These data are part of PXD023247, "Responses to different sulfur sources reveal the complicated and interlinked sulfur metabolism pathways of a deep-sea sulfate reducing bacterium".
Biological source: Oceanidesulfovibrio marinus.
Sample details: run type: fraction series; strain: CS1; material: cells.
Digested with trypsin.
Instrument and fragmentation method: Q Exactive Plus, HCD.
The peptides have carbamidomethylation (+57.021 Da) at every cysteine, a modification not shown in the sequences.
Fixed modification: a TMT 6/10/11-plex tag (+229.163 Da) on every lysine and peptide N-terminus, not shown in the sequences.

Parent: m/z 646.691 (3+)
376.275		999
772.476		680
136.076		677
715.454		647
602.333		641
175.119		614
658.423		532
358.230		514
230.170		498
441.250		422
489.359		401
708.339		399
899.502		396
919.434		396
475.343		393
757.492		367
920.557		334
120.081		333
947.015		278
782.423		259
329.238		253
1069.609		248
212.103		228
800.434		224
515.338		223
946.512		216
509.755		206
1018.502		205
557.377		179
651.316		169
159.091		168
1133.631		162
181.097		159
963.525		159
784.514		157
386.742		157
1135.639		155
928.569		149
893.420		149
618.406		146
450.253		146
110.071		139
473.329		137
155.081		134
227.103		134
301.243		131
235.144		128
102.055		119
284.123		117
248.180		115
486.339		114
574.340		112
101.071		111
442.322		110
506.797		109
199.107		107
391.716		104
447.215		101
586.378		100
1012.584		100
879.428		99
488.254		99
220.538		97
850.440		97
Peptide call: EEYGPNVYVTAVLVR
Confidence: near certain
Chemical formula: C86[13C]4H141N20[15N]O26
Calculated mass: 1937.0461 Da
Cleavages seen: 10 of 14
Residues whose order the peaks leave open: E1-E2, P5-N6, V12-V14
Assignments:
ion	m/z
imm. E	102.055
imm. Y	136.076
y1	175.119
whole tag	230.170
y4	486.339
b2	488.254
y5	557.377
b3	651.316
y6	658.423
b4	708.339
y7	757.492
b6	919.434
y8	920.557
b7	1018.502